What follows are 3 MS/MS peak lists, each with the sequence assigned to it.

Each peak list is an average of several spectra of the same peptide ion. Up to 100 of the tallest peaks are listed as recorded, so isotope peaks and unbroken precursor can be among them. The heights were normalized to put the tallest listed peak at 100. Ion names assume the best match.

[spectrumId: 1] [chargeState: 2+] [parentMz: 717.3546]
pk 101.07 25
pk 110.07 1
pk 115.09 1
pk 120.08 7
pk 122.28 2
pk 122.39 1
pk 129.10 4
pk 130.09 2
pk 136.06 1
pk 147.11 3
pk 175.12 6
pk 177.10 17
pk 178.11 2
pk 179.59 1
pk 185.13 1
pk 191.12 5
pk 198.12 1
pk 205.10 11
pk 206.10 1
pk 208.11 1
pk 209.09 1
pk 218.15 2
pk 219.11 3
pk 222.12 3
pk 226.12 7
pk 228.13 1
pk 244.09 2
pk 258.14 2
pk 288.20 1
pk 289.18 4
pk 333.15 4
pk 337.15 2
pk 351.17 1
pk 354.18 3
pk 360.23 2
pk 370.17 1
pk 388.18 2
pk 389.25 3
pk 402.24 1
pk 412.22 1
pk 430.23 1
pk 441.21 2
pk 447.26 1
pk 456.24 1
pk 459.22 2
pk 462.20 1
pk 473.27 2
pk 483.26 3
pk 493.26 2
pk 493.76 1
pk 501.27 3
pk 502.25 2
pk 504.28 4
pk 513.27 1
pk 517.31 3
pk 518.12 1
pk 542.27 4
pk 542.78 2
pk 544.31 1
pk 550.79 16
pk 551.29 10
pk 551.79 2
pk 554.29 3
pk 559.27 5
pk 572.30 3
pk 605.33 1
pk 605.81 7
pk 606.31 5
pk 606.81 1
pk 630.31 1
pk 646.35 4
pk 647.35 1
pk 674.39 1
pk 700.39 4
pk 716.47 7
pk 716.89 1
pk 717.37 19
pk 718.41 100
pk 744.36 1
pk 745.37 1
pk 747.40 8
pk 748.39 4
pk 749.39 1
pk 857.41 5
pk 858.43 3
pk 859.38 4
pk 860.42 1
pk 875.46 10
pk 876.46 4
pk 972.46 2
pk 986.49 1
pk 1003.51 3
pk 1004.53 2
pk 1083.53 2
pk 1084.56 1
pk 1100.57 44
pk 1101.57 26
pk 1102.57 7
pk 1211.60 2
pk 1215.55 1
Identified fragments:
175.12,y1 +R
288.20,y2 +L
389.25,y3 +T
517.31,y4 +Q
646.35,y5 +E
747.40,y6 +T
875.46,y7 +Q
1003.51,y8 +Q
1100.57,y9 +P
550.79,y9++
205.10,b2 +GF
986.49,y8-NH3
493.26,y8-H2O++
1083.53,y9-NH3
542.27,y9-NH3++
1211.60,y10-H2O
177.10,a2
198.12,int(PQ-CO)
226.12,int(PQ)
354.18,int(PQQ)
101.07,Imm-Q
120.08,Imm-F
178.11,a2 13C
206.10,b2 13C
493.76,y8-H2O++ 13C
542.78,y9-NH3++ 13C
551.29,y9++ 13C
551.79,y9++ 13C2
647.35,y5 13C
748.39,y6 13C
749.39,y6 13C2
876.46,y7 13C
1004.53,y8 13C
1101.57,y9 13C
1102.57,y9 13C2
Sequences that fit:
1. GFQ[Deamidated]PQQTEQTLR, 0.99
Protein: Thioesterase 1/protease 1/lysophospholipase L1 (tesA, P0ADA1); Residues the ladder does not order: G1-F2

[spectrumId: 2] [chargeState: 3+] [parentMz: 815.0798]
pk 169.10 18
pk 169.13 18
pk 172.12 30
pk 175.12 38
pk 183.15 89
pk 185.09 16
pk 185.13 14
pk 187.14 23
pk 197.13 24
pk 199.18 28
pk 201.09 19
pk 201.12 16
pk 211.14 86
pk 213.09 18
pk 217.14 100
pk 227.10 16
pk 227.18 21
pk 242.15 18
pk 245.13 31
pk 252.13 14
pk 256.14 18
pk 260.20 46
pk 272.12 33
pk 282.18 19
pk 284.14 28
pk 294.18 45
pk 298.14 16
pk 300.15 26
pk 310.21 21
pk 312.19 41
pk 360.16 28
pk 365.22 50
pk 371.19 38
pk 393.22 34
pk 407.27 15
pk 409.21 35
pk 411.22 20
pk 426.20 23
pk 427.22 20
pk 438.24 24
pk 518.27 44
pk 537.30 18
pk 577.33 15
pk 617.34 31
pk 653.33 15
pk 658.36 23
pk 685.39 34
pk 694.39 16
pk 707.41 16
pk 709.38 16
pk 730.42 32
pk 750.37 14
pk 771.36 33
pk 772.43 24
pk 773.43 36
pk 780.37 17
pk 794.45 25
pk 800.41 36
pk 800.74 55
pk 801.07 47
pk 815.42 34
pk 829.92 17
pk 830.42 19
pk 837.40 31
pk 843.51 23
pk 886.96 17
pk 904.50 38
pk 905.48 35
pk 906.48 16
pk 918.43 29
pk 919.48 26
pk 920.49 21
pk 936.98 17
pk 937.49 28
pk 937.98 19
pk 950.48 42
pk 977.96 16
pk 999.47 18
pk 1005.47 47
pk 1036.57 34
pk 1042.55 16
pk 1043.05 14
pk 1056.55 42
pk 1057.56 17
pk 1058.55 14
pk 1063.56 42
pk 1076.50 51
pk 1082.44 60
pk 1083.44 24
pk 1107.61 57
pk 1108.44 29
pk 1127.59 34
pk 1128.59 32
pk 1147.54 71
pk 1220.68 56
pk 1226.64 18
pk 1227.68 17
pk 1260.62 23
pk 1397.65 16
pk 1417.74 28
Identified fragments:
260.20,y2 +LK
685.39,y6
772.43,y7 +S
1227.68,y11
830.42,y15++
886.96,y16++ +I
937.49,y17++ +T
1042.55,y19++ +PL
245.13,b2 +ML
360.16,b3 +D
977.96,b18++
905.48,y17-CH4SO++
653.33,b6-H2O
1127.59,b10-H2O
919.48,b17-H2O++
217.14,a2
937.98,y17++ 13C
1043.05,y19++ 13C
1128.59,b10-H2O 13C
Sequences that fit:
1. MLDPLTIVDM[Oxidation]AVAHF[Deamidated]SPVNDLK, 0.90
Protein: Coenzyme A biosynthesis bifunctional protein CoaBC (coaBC, P0ABQ0); Residues the ladder does not order: M1-L2, P4-L5, V8-A11, V12-F15, P17-V18, N19-D20, L21-K22

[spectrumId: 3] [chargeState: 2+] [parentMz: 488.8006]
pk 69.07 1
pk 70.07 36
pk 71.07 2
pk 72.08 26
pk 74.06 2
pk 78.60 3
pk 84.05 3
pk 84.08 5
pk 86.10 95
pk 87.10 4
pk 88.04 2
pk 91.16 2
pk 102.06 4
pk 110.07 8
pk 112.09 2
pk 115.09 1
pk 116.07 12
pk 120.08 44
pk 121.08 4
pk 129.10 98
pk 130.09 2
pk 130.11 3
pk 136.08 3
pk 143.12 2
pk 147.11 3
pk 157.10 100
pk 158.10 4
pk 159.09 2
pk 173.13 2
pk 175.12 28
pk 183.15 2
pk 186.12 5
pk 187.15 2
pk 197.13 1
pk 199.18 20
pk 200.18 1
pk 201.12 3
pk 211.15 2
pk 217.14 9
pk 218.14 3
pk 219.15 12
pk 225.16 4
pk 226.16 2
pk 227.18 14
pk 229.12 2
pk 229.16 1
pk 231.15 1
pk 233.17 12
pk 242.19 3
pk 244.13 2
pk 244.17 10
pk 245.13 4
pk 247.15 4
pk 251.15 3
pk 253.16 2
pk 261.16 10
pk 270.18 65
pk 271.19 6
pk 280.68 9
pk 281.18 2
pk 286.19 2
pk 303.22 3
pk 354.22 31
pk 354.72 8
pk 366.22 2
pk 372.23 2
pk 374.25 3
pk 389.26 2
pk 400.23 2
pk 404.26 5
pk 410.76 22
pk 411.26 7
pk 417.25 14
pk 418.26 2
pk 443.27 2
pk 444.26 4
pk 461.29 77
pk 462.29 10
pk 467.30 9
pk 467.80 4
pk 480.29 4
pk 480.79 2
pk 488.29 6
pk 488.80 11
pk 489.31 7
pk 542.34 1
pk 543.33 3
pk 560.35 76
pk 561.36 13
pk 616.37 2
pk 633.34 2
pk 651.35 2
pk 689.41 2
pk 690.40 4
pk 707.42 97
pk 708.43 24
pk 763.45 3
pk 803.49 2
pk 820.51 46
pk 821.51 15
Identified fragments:
175.12,y1 +R
303.22,y2 +K
404.26,y3 +T
461.29,y4 +G
231.15,y4++
560.35,y5 +V
280.68,y5++
707.42,y6 +F
354.22,y6++
820.51,y7 +L
410.76,y7++
157.10,b1 +[Carbamyl]-I
270.18,b2 +L
417.25,b3 +F
286.19,y2-NH3
443.27,y4-H2O
444.26,y4-NH3
542.34,y5-H2O
543.33,y5-NH3
689.41,y6-H2O
690.40,y6-NH3
803.49,y7-NH3
129.10,a1
242.19,a2
389.26,a3
480.29,p-NH3++
488.80,p++
219.15,int(FV-CO)
233.17,int(LF-CO)
247.15,int(FV)
261.16,int(LF)
72.08,Imm-V
74.06,Imm-T
84.08,Imm-K-NH3
86.10,Imm-L/I
112.09,Imm-R-NH3
120.08,Imm-F
87.10,Imm-L/I 13C
121.08,Imm-F 13C
130.11,a1 13C
158.10,b1 13C
271.19,b2 13C
281.18,y5++ 13C
354.72,y6++ 13C
411.26,y7++ 13C
418.26,b3 13C
462.29,y4 13C
480.79,p-NH3++ 13C
489.31,p++ 13C
561.36,y5 13C
708.43,y6 13C
821.51,y7 13C
Sequences that fit:
1. [Carbamyl]-ILFVGTKR, 0.99
Protein: Small ribosomal subunit protein uS2 (rpsB, P0A7V0); Residues the ladder does not order: none

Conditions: This one is from Escherichia coli. Fragmentation method: HCD.